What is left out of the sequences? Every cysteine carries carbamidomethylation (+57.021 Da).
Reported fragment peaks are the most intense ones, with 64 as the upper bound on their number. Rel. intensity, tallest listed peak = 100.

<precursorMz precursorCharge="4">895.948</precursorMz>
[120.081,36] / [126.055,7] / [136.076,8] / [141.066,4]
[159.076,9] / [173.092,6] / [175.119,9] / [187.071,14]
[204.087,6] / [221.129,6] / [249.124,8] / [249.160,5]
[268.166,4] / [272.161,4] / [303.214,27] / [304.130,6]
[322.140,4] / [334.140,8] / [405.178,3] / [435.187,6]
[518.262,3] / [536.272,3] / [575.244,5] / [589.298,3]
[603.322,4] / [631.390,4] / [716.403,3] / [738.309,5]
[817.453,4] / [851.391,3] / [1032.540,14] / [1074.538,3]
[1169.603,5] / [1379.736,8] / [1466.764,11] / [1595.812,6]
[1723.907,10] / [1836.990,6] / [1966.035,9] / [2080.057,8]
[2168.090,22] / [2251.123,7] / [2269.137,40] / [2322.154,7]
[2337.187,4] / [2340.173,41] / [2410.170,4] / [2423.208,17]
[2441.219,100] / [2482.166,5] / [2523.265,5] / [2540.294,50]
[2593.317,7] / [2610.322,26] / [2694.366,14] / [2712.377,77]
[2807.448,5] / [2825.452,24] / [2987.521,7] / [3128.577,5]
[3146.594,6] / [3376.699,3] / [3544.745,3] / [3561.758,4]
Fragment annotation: imm. F = 120.08, imm. Y = 136.08, a2 = 159.08, int(TA) = 173.09, y1 = 175.12, b2 = 187.07, int(FT-CO) = 221.13, int(FT) = 249.12, int(TAV) = 272.16, y2 = 303.21, int(GTY-H2O) = 304.13, int(GTY) = 322.14, b3 = 334.14, b4 = 435.19, b6-H2O = 575.24, y5 = 631.39, b7-H2O = 738.31, b8-H2O = 851.39, y9 = 1032.54, y10 = 1169.60, y12 = 1379.74, y13 = 1466.76, y14 = 1595.81, y15 = 1723.91, y16 = 1836.99, y17 = 1966.04, y19 = 2168.09, y20-H2O = 2251.12, y20 = 2269.14, y21-H2O = 2322.15, y21 = 2340.17, y22-H2O = 2423.21, y22 = 2441.22, y23-NH3 = 2523.27, y23 = 2540.29, y24-H2O = 2593.32, y25-H2O = 2694.37, y25 = 2712.38, y26-H2O = 2807.45, y26 = 2825.45, y29-H2O = 3128.58, y29 = 3146.59, y31-H2O = 3376.70
Peptide matches: {"GEFTGTYITAVTATSN(+0.98)EIKESPLHGTQN(+0.98)TINKR": "45%", "GEFTGTYITAVTATSN(+0.98)EIKESPLHGTQ(+0.98)NTINKR": "40%", "GEFTGTYITAVTATSN(+0.98)EIKESPLHGTQNTIN(+0.98)KR": "10%"}
The site of the modification is ambiguous.
Protein: Avidin (AVD, P02701)
Neutral mass: 3579.763 Da

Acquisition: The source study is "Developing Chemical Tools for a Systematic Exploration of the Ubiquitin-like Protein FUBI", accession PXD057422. In terms of species, the sample is from Homo sapiens. The sample: strain: HEK293T; material: cell lysate pulldown; extract: neutravidin affinity pulldown. The sample was digested using trypsin. Instrument = Orbitrap Exploris 480. Fragment m/z values are singly charged equivalents where a charge could be assigned, and as recorded otherwise.